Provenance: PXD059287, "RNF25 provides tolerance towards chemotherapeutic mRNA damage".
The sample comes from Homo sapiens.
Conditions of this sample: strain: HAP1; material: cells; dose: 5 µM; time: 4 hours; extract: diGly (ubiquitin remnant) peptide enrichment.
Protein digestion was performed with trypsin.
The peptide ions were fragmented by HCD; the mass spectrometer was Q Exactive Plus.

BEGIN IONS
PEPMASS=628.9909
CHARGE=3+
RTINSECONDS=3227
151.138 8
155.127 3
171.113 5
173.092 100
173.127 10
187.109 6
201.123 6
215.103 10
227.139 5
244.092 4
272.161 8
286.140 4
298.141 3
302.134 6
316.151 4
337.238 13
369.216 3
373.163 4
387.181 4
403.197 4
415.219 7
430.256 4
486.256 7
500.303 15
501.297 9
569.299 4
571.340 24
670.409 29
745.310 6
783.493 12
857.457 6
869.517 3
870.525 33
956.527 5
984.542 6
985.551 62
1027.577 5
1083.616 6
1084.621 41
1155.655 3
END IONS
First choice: TGESQNQLAVDQIAFQK[+8.0142]
How sure: 90%
Chemical formula: C74[13C]6H129N21[15N]2O29 | Precursor error: +2.1 ppm | Bonds covered: 7 of 16 | From protein: Fanconi anemia group D2 protein (FANCD2, Q9BXW9) | Residues: 61-77 | Organism: Homo sapiens
Fragment ions: y(1) (155.13) | y(3) (430.26) | y(4) (501.30) | b(7) (745.31) | y(7) (857.46) | y(8) (956.53) | y(9) (1027.58)